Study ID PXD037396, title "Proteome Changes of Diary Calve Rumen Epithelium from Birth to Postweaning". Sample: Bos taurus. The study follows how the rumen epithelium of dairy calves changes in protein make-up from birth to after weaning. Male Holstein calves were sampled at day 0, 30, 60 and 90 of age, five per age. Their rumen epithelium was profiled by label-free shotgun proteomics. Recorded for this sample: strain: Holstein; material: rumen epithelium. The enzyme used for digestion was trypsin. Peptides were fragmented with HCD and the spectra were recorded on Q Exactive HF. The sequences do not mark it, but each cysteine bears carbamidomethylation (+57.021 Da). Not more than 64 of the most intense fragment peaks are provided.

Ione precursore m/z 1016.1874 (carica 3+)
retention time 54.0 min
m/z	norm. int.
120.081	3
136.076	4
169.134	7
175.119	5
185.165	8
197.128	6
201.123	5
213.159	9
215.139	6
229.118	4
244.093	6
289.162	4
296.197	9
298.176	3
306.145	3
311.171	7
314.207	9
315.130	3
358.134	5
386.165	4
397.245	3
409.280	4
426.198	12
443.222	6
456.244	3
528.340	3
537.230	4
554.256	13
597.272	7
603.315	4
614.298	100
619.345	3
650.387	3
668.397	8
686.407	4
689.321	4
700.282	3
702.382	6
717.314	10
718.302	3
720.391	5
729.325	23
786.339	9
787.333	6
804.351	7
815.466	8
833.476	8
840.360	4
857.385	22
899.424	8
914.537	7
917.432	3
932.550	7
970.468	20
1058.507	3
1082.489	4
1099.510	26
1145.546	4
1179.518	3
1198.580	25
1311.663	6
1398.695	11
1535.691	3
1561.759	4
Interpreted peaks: 120.08 = imm F, 136.08 = imm Y, 169.13 = int. VP-CO, 175.12 = y1, 185.17 = a2, 197.13 = int. VP, 201.12 = int. VT, 213.16 = b2, 215.14 = int. TL, 229.12 = int. VE, 244.09 = int. DQ, 289.16 = y2, 296.20 = b3-H2O, 306.15 = int. SAF, 311.17 = int. PVN, 314.21 = b3, 358.13 = int. NDQ, 409.28 = b4-H2O, 426.20 = int. PVND, 528.34 = b5, 554.26 = int. PVNDQ, 597.27 = y5-NH3, 614.30 = y5, 668.40 = b7-H2O, 686.41 = b7, 717.31 = int. PVNDQY, 729.33 = y6, 815.47 = b8-H2O, 833.48 = b8, 840.36 = y7-NH3, 857.39 = y7, 914.54 = b9-H2O, 932.55 = b9, 970.47 = y8, 1082.49 = y9-NH3, 1099.51 = y9, 1198.58 = y10, 1311.66 = y11, 1398.70 = y12, 1561.76 = y13
ID: IVTLTSAFVPVNDQYSIVELQDPNNNR - 99%
Molecular formula: C134H212N36O45
Calculated mass: 3045.5407 Da
Mass error: -0.1 ppm
Bond coverage: 17 of 26
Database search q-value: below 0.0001
Organism: Bos taurus
Neutral mass: 3045.540 Da
Order taken from the database: I1-V2, L4-T5, S6-A7, P10-Q14, P23-N25